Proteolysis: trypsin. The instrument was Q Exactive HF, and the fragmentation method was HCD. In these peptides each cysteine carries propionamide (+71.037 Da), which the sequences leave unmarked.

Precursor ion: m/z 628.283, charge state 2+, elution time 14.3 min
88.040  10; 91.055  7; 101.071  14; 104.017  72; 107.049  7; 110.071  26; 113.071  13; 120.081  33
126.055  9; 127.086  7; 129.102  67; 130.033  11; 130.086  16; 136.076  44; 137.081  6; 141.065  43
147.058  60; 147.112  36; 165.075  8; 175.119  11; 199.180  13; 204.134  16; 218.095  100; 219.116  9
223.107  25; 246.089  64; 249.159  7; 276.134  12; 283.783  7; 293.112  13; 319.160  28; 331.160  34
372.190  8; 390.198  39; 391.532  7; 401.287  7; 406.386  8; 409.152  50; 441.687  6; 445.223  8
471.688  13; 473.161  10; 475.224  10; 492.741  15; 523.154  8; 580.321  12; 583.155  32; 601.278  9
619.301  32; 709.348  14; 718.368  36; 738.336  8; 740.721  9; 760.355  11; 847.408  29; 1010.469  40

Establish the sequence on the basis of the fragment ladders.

The precursor, m/z 628.283 with charge state 2+, has neutral mass 1254.551 Da.

The y ions, taken from the C-terminus, build up from water plus a proton (19.018):
y1 147.112: +128.094 = K
y2 204.134: +57.022 = G
y3 319.160: +115.026 = perhaps D
y4 390.198: +71.038 = A
y6 619.301: +229.103 = a gap that could be Q + T
y7 718.368: +99.067 = V
y8 847.408: +129.040 = E
y9 1010.469: +163.061 = Y
From the last y ion up to MH+: 245.09 = a gap that could be A + C(+71.04), or M + N

Beginning at a proton (1.007), read the b ions from the N-terminus:
b2 246.089: +245.082 = a gap that could be A + C(+71.04), or M + N
b3 409.152: +163.063 = Y

What the steps support is [gap 245.082]YEV[gap 229.103]A[gap 115.026]GK; they leave the rest open.

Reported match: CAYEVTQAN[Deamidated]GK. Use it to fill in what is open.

The gap of 245.082 is C[Propionamide]A, calculated 245.083.
The gap of 229.103 is TQ, calculated 229.106.
The gap of 115.026 is N[Deamidated], calculated 115.027.
Total: 1254.555 Da calculated, 1254.551 Da from the precursor.

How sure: firm, 99%
Annotated peaks:
* 101.071 = Imm-Q
* 129.102 = y1-H2O
* 130.086 = y1-NH3
* 136.076 = Imm-Y
* 137.081 = Imm-Y isotope
* 147.058 = a1
* 147.112 = y1
* 204.134 = y2
* 218.095 = a2
* 246.089 = b2
* 293.112 = int YE
* 319.160 = y3
* 390.198 = y4
* 409.152 = b3
* 619.301 = y6
* 718.368 = y7
* 847.408 = y8
* 1010.469 = y9